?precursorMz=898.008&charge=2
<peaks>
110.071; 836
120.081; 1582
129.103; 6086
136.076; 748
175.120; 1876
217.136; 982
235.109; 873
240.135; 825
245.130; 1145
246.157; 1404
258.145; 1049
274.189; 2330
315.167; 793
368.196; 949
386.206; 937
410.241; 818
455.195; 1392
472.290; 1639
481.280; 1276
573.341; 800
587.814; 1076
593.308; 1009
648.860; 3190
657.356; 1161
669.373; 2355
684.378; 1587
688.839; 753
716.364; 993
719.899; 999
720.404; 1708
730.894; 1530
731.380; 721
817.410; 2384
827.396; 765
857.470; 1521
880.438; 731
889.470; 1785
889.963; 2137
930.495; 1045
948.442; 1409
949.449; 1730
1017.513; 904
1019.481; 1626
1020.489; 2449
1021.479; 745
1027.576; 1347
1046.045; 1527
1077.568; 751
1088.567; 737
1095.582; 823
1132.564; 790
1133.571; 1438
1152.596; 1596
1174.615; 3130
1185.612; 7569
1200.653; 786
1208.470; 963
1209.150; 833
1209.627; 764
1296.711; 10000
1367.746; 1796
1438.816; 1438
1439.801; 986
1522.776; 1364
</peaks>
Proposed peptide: LGSVAAPTAGLHFTPSLR
Reliability: 90%
Also possible: nothing close
Explained intensity: 33%
Protein match: S-adenosylmethionine:tRNA ribosyltransferase-isomerase (queA, Q725S3)
Species: Nitratidesulfovibrio vulgaris
Matched peaks: 1296.71 = y12, 648.86 = y12 2+, 175.12 = y1, 1367.75 = y13, 720.40 = y6, 472.29 = y4, 684.38 = y13 2+, 120.08 = Imm-F, 857.47 = y7, 1027.58 = y9, 481.28 = b6-H2O, 258.15 = b3, 719.90 = y14 2+, 110.07 = Imm-H, 240.14 = b3-H2O, 410.24 = b5-H2O, 573.34 = y5, 315.17 = int(GSVA)

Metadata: Species listed for the study: Nitratidesulfovibrio vulgaris str. Hildenborough and Methanococcus maripaludis S2. Proteins were cut into peptides with trypsin. For these measurements the instrument was Orbitrap Exploris 480 and fragmentation was done by HCD.